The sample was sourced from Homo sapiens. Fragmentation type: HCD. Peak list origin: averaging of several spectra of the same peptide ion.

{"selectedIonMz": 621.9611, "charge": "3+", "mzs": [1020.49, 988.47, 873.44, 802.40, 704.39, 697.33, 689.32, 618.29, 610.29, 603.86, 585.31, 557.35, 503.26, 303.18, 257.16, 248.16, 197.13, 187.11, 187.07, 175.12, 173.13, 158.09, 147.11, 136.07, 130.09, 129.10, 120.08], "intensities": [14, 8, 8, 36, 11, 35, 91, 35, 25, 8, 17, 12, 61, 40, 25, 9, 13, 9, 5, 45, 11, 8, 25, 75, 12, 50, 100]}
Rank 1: KQC[Carbamidomethyl]ANLEM[Oxidation]AIADAEQR, probability 99%
Modifications: carbamidomethylation on C3 and oxidation on M8
Molecular formula: C74H126N24O28S2
Matched intensity: 59%
Cleavages seen: 9 of 15
Peak identities: 120.08 b2-H2O++, 158.09 y1-NH3, 175.12 y1, 187.07 internal AD, 257.16 b2, 303.18 y2, 503.26 y4, 618.29 y5, 689.32 y6, 802.40 y7, 873.44 y8, 1020.49 y9